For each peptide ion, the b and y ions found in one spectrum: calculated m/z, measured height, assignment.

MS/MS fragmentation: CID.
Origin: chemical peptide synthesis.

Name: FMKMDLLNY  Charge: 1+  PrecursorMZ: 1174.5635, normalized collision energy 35
407.211 46 b3
409.208 36 y3
522.292 44 y4
538.252 142 b4
637.319 21 y5
653.279 250 b5
766.363 467 b6
768.360 81 y6
879.447 999 b7
896.455 145 y7
993.490 258 b8
1027.495 158 y8

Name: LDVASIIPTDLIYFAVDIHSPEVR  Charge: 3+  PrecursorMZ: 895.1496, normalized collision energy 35
274.187 1 y2
294.161 1 y5(2+)
328.187 15 b3
362.690 1 y6(2+)
399.224 19 b4
403.230 2 y3
419.233 2 y7(2+)
476.746 1 y8(2+)
486.256 19 b5
500.283 14 y4
526.280 3 y9(2+)
561.799 1 y10(2+)
587.315 18 y5
599.340 75 b6
635.333 3 y11(2+)
712.424 76 b7
716.865 7 y12(2+)
724.374 13 y6
773.407 6 y13(2+)
809.477 4 b8
829.949 6 y14(2+)
837.458 18 y7
887.462 3 y15(2+)
910.524 3 b9
937.986 7 y16(2+)
952.485 9 y8
986.512 617 y17(2+)
1025.551 2 b10
1043.054 999 y18(2+)
1049.067 6 b19(2+)
1051.553 6 y9
1092.583 6 b20(2+)
1099.596 258 y19(2+)
1122.590 10 y10
1138.635 4 b11
1143.112 408 y20(2+)
1178.631 227 y21(2+)
1205.631 9 b22(2+)
1228.165 32 y22(2+)
1251.719 2 b12
1255.165 5 b23(2+)
1269.659 11 y11
1285.679 3 y23(2+)
1414.783 1 b13
1432.722 6 y12
1545.806 4 y13
1561.851 2 b14
1658.890 1 y14
1773.917 1 y15
1846.984 1 b17
1960.068 1 b18

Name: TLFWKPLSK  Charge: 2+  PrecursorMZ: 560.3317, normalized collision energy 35
215.139 111 b2
234.145 25 y2
286.692 3 y5(2+)
347.229 5 y3
362.207 64 b3
379.732 22 y6(2+)
387.221 1 b6(2+)
443.763 1 b7(2+)
444.282 210 y4
453.266 999 y7(2+)
487.279 2 b8(2+)
509.808 82 y8(2+)
548.287 38 b4
572.377 169 y5
676.382 9 b5
758.456 301 y6
773.434 3 b6
886.519 22 b7
905.524 362 y7
973.551 23 b8
1018.608 2 y8

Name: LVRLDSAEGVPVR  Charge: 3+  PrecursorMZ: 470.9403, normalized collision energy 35
175.119 29 y1
185.134 11 b3(2+)
186.124 86 y3(2+)
213.160 15 b2
235.658 11 y4(2+)
264.169 9 y5(2+)
274.187 32 y2
299.190 7 b5(2+)
328.690 64 y6(2+)
364.208 67 y7(2+)
369.261 61 b3
371.240 999 y3
378.224 111 b7(2+)
407.725 22 y8(2+)
442.745 335 b8(2+)
465.238 15 y9(2+)
470.309 1 y4
482.345 10 b4
520.790 465 b10(2+)
521.780 418 y10(2+)
527.330 446 y5
569.317 11 b11(2+)
597.372 42 b5
599.831 65 y11(2+)
649.365 14 y12(2+)
656.373 155 y6
684.404 27 b6
727.410 3 y7
755.441 110 b7
814.442 3 y8
884.484 29 b8
929.469 2 y9
941.505 119 b9
1040.573 25 b10
1042.553 1 y10

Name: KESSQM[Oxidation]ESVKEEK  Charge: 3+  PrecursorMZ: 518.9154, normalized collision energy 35
147.113 7 y1
173.092 1 b3(2+)
203.103 1 y3(2+)
258.145 257 b2
267.150 5 y4(2+)
276.155 297 y2
280.637 11 b5(2+)
316.684 15 y5(2+)
345.177 26 b3
354.155 26 b6(2+)
360.200 87 y6(2+)
405.198 39 y3
418.676 12 b7(2+)
424.722 12 y7(2+)
432.209 20 b4
462.192 85 b8(2+)
498.239 232 y8(2+)
511.727 4 b9(2+)
533.293 67 y4
560.267 50 b5
562.269 11 y9(2+)
575.774 53 b10(2+)
605.785 58 y10(2+)
632.361 215 y5
640.295 818 b11(2+)
649.301 494 y11(2+)
704.817 505 b12(2+)
707.303 27 b6
713.822 999 y12(2+)
719.393 133 y6
836.345 48 b7
848.436 56 y7
923.378 13 b8
995.471 16 y8
1022.446 73 b9
1123.530 1 y9
1150.541 7 b10
1297.594 1 y11

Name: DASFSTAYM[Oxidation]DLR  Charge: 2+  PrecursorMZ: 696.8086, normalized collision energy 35
274.103 81 b3
288.203 156 y2
403.230 387 y3
421.172 99 b4
443.210 15 y7(2+)
486.726 49 y8(2+)
508.204 143 b5
550.265 319 y4
560.261 194 y9(2+)
603.777 489 y10(2+)
609.251 214 b6
639.295 82 y11(2+)
680.289 346 b7
713.329 971 y5
784.366 999 y6
843.352 130 b8
885.413 637 y7
972.445 994 y8
990.387 85 b9
1105.414 101 b10
1119.514 196 y9
1206.546 45 y10
1218.498 144 b11

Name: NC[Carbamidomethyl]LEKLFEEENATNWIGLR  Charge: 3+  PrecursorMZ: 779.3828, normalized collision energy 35
275.081 77 b2
288.203 77 y2
322.698 5 y5(2+)
323.155 5 b5(2+)
345.224 718 y3
379.697 7 b6(2+)
379.719 7 y6(2+)
388.165 81 b3
430.243 28 y7(2+)
458.309 413 y4
465.761 15 y8(2+)
517.208 98 b4
522.783 58 y9(2+)
582.274 55 b9(2+)
587.304 43 y10(2+)
644.388 349 y5
645.302 203 b5
646.795 149 b10(2+)
651.826 39 y11(2+)
703.816 282 b11(2+)
716.347 98 y12(2+)
739.335 800 b12(2+)
758.387 552 b6
758.431 552 y6
846.880 231 b14(2+)
859.478 632 y7
905.455 156 b7
910.471 45 y15(2+)
930.516 243 y8
939.920 620 b15(2+)
974.992 91 y16(2+)
996.462 999 b16(2+)
1024.973 232 b17(2+)
1031.534 303 y17(2+)
1034.498 122 b8
1044.558 185 y9
1081.515 753 b18(2+)
1111.549 9 y18(2+)
1163.540 77 b9
1173.601 42 y10
1292.583 88 b10
1302.644 23 y11
1406.626 23 b11
1431.686 5 y12
1477.663 21 b12
1578.710 9 b13
1578.755 9 y13
1691.839 1 y14
1692.753 2 b14
1878.833 1 b15

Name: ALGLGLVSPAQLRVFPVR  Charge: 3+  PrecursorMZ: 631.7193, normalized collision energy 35
185.128 14 b2
242.150 70 b3
259.658 1 y4(2+)
274.187 1 y2
309.192 4 y5(2+)
355.234 73 b4
371.240 8 y3
387.243 3 y6(2+)
412.255 65 b5
443.785 11 y7(2+)
518.309 15 y4
525.340 194 b6
543.333 7 y9(2+)
591.859 219 y10(2+)
617.377 22 y5
624.408 116 b7
635.375 31 y11(2+)
684.909 984 y12(2+)
688.425 2 b14(2+)
711.440 40 b8
741.451 194 y13(2+)
769.962 999 y14(2+)
773.478 2 y6
808.493 3 b9
826.504 62 y15(2+)
855.015 255 y16(2+)
860.019 2 b17(2+)
879.530 1 b10
886.562 2 y7
911.557 1 y17(2+)
1007.588 2 b11
1014.621 1 y8

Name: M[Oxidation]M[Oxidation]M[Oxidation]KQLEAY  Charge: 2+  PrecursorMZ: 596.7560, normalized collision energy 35
182.081 37 y1
253.118 87 y2
295.078 15 b2
349.637 11 b5(2+)
376.203 14 y6(2+)
382.161 20 y3
406.179 26 b6(2+)
442.113 53 b3
449.721 21 y7(2+)
470.700 236 b7(2+)
495.245 38 y4
506.219 999 b8(2+)
523.238 48 y8(2+)
570.208 52 b4
623.304 8 y5
698.267 35 b5
751.398 9 y6
811.351 100 b6
898.434 27 y7
940.394 226 b7
1011.431 33 b8
1045.469 18 y8

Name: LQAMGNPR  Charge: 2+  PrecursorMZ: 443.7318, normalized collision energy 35
175.119 7 y1
242.150 425 b2
272.172 78 y2
287.642 2 y5(2+)
313.187 135 b3
323.160 4 y6(2+)
386.215 20 y3
387.190 73 y7(2+)
501.249 6 b5
574.277 170 y5
615.292 24 b6
645.314 999 y6
712.345 3 b7
773.372 7 y7

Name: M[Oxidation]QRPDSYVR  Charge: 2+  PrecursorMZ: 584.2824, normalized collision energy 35
175.119 73 y1
265.131 2 b4(2+)
274.187 12 y2
276.101 16 b2
320.158 4 y5(2+)
366.161 10 b6(2+)
432.202 61 b3
437.251 29 y3
446.735 31 y7(2+)
447.692 41 b7(2+)
497.227 41 b8(2+)
510.765 96 y8(2+)
524.283 999 y4
529.255 175 b4
639.310 20 y5
644.282 793 b5
731.314 42 b6
736.362 223 y6
892.464 21 y7
894.377 74 b7
993.446 212 b8
1020.522 185 y8